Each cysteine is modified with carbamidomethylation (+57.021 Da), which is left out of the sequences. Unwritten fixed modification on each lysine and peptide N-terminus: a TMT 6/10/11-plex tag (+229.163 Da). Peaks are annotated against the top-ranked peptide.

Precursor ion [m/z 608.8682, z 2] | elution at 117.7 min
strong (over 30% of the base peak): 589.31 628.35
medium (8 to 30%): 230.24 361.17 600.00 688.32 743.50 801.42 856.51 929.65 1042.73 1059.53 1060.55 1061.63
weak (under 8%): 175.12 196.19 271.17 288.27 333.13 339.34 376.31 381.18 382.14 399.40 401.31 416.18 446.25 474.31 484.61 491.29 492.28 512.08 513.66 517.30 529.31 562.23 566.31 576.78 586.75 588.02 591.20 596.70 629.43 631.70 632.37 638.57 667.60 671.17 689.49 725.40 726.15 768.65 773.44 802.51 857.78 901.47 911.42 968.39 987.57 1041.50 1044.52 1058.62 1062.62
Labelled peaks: 175.12 = y1 +R; 416.18 = y3 +QL; 529.31 = y4 +L; 628.35 = y5 +V; 743.50 = y6 +D; 856.51 = y7 +I; 361.17 = b1 +M; 474.31 = b2 +I; 589.31 = b3 +D; 688.32 = b4 +V; 801.42 = b5 +L; 929.65 = b6 +Q; 1042.73 = b7 +L; 271.17 = y2-17; 333.13 = a1; 901.47 = a6; 600.00 = prec-18^2; 629.43 = y5 iso1; 689.49 = b4 iso1; 802.51 = b5 iso1
Best candidate: MIDVLQLR
Reliability: secure, 99%
PTMs: only the fixed ones; Formula: C51[13C]4H98N13[15N]O14S; Calculated mass: 1215.7212 Da; Precursor mass error: +0.5 ppm; Matched intensity: 72%; Bond coverage: 7 of 7; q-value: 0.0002; Taxon: Paratrimastix pyriformis

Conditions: The sample was obtained from Paratrimastix pyriformis. Recorded for this sample: material: cells; tmt channels: differential centrifugation subcellular fractions (LOPIT). The peptides come from proteins digested with trypsin. The instrument in this experiment was Orbitrap Fusion; ions were fragmented by CID. The fragment scans are low resolution (about ±0.5 m/z).